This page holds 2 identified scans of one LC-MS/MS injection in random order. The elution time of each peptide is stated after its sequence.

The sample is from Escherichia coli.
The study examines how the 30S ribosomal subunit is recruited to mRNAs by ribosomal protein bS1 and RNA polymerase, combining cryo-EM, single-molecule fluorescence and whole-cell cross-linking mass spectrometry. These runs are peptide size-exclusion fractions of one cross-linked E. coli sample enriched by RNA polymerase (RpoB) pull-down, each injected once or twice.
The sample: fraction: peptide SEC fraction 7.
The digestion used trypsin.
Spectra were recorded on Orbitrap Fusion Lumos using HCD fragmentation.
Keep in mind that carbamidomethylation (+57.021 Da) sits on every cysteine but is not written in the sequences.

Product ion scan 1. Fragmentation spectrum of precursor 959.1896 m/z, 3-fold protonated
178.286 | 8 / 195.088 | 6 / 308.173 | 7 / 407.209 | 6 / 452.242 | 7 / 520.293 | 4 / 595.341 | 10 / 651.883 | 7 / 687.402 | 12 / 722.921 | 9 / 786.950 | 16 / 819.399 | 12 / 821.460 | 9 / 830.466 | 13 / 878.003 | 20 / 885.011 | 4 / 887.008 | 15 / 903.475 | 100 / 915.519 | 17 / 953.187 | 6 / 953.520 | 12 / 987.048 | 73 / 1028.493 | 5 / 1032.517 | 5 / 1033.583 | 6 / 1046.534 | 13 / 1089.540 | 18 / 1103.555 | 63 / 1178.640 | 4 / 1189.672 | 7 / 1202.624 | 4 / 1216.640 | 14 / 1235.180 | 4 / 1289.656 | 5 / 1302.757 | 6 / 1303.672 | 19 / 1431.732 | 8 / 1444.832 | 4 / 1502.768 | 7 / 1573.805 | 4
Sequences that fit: {"GHIINKGEAIGVIAAQSIGE[Methyl]PGTQLTMR": 0.90}
Peaks accounted for: y8 at 903.475; b20++ at 987.048; y10 at 1103.555; b18-H2O++ at 878.003; y12 at 1303.672; b19++ at 915.519; b16++ at 786.950; b18++ at 887.008; y11 at 1216.640; y9 at 1046.534; b17++ at 830.466; parent-NH3+++ at 953.520; b14++ at 687.402; b12++ at 595.341; b15++ at 722.921; b17-H2O++ at 821.460; y13 at 1431.732; b3 at 308.173; y14 at 1502.768; b12 at 1189.672; y8++ at 452.242; b13++ at 651.883; parent-H2O+++ at 953.187; b13 at 1302.757; b10 at 1033.583; y3 at 407.209; b2 at 195.088; b25++ at 1235.180; b15 at 1444.832; b24++ at 1178.640; y15 at 1573.805; y4 at 520.293
Retention time: 54.6 min

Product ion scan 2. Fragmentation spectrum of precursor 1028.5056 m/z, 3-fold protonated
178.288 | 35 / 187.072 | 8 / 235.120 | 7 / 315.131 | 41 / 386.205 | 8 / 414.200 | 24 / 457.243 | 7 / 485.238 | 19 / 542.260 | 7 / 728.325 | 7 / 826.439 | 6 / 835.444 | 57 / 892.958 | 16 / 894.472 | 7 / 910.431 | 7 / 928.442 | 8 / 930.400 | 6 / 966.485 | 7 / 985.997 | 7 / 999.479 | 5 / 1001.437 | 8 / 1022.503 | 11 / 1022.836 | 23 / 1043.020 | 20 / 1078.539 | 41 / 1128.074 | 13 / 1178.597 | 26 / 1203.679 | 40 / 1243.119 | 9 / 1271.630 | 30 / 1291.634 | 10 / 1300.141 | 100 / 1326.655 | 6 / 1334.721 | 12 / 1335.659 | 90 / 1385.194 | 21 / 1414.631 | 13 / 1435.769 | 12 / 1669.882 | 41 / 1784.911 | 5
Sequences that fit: {"GEQVAGGETVANWDPHTMPVITEVSGFVR": 0.99}
Peaks accounted for: y24++ at 1300.141; y25++ at 1335.659; y15++ at 835.444; y19++ at 1078.539; y15 at 1669.882; b3 at 315.131; y11 at 1203.679; y23++ at 1271.630; y21++ at 1178.597; b4 at 414.200; parent-NH3+++ at 1022.836; y26++ at 1385.194; y18++ at 1043.020; b5 at 485.238; y16++ at 892.958; y20++ at 1128.074; b14 at 1414.631; y12 at 1334.721; y13 at 1435.769; parent-H2O+++ at 1022.503; y24-NH3++ at 1291.634; y22++ at 1243.119; b2 at 187.072; b10 at 928.442; a4 at 386.205; y17++ at 985.997; y27+++ at 966.485; b8 at 728.325; b6 at 542.260; a5 at 457.243; b10-H2O at 910.431; y8 at 894.472; int(PH) at 235.120; y15-H2O++ at 826.439; y25-H2O++ at 1326.655; b11 at 999.479; y16 at 1784.911
Retention time: 75.3 min